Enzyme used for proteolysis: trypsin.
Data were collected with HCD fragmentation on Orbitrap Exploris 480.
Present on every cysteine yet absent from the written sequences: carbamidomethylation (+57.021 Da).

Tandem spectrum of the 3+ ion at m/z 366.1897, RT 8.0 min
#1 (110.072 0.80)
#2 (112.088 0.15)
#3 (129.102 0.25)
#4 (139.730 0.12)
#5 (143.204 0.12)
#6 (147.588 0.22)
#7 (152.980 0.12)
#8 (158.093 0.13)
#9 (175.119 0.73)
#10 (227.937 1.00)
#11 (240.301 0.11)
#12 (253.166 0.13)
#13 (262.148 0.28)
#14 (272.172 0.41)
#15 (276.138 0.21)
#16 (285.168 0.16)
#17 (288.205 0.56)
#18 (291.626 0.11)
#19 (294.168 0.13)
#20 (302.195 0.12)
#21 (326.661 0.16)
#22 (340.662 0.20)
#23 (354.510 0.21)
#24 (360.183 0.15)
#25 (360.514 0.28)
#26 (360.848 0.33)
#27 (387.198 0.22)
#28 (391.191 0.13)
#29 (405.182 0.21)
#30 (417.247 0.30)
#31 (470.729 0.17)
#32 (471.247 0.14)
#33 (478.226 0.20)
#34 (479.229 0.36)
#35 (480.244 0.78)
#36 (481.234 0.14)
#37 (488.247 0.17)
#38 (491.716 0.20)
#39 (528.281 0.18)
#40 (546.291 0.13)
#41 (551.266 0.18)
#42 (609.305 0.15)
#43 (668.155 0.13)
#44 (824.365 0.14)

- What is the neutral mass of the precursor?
  Using (m/z − 1.00728) × 3, the mass is 1095.547 Da.

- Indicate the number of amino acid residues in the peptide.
  Its length is 8 residues.

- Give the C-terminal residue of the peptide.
  R, arginine.

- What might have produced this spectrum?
  HREQEELR 0.99

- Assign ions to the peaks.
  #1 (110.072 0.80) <Imm-H>
#2 (112.088 0.15) <Imm-R-NH3>
#3 (129.102 0.25) <?>
#4 (139.730 0.12) <?>
#5 (143.204 0.12) <?>
#6 (147.588 0.22) <b2²⁺>
#7 (152.980 0.12) <?>
#8 (158.093 0.13) <y1-NH3>
#9 (175.119 0.73) <y1>
#10 (227.937 1.00) <?>
#11 (240.301 0.11) <?>
#12 (253.166 0.13) <?>
#13 (262.148 0.28) <?>
#14 (272.172 0.41) <?>
#15 (276.138 0.21) <b4²⁺>
#16 (285.168 0.16) <?>
#17 (288.205 0.56) <y2>
#18 (291.626 0.11) <?>
#19 (294.168 0.13) <b2>
#20 (302.195 0.12) <?>
#21 (326.661 0.16) <?>
#22 (340.662 0.20) <b5²⁺>
#23 (354.510 0.21) <?>
#24 (360.183 0.15) <precursor-H2O³⁺>
#25 (360.514 0.28) <precursor-NH3³⁺>
#26 (360.848 0.33) <precursor-NH3³⁺+i>
#27 (387.198 0.22) <?>
#28 (391.191 0.13) <?>
#29 (405.182 0.21) <b6²⁺>
#30 (417.247 0.30) <y3>
#31 (470.729 0.17) <?>
#32 (471.247 0.14) <y7-H2O²⁺>
#33 (478.226 0.20) <?>
#34 (479.229 0.36) <?>
#35 (480.244 0.78) <?>
#36 (481.234 0.14) <?>
#37 (488.247 0.17) <?>
#38 (491.716 0.20) <?>
#39 (528.281 0.18) <y4-H2O>
#40 (546.291 0.13) <y4>
#41 (551.266 0.18) <b4>
#42 (609.305 0.15) <?>
#43 (668.155 0.13) <?>
#44 (824.365 0.14) <?>

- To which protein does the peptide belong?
  Paraspeckle component 1 (Pspc1, Q8R326, Mus musculus), residues 365 to 372; it is shared, with other genes numbering 1.

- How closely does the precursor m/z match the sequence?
  That is an error of +4.7 ppm, since the calculated m/z is 366.1880.